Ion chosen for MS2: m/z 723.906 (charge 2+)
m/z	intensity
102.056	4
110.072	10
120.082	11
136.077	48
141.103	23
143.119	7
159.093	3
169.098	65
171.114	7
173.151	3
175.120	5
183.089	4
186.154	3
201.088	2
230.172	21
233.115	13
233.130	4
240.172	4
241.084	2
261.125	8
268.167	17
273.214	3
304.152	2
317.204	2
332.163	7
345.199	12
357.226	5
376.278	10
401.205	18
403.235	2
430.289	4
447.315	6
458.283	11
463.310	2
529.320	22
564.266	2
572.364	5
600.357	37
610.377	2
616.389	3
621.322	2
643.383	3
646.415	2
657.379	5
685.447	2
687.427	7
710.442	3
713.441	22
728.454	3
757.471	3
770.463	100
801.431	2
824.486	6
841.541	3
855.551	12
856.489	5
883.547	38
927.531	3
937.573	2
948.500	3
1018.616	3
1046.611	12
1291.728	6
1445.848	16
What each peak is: b_6+ = 770.463; int. PA = 169.098; immonium Y = 136.077; b_7+ = 883.547; b_4+ = 600.357; int. PA-CO = 141.103; b_5+ = 713.441; b_3+ = 529.320; intact tag = 230.172; y_4+ = 401.205; int. PAV = 268.167; y_2+ = 233.115; a_7+ = 855.551; b_1+ = 345.199; b_8+ = 1046.611; b_2+ = 458.283; int. YP = 261.125; int. YPA = 332.163; int. LG-CO = 143.119; int. LG = 171.114; a_4+ = 572.364; a_2+ = 430.289; int. YP-CO = 233.130; a_8+ = 1018.616; y_5+ = 564.266; a_5+ = 685.447; a_1+ = 317.204; y_3+ = 304.152
Peptide: [TMT6plex]-DIAALGIYPAVD
ID confidence: 0.99
Elemental formula: C64[13C]4H108N13[15N]O20 | Theoretical neutral mass: 1445.7969 Da | Cleavages seen: 10 of 11 | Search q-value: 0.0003 | Protein match: ATP synthase subunit beta (atpD, Q0K5M7) | Location: 331-342 | Taxon: Cupriavidus necator | Observed mass: 1445.797 Da

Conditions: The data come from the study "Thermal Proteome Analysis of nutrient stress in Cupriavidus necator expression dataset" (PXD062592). The sample was prepared from Cupriavidus necator H16. Sample conditions: strain: H16; material: cells. Cleaved with trypsin. Instrument of acquisition: Q Exactive. Note that fragments of known charge are reported as if singly charged.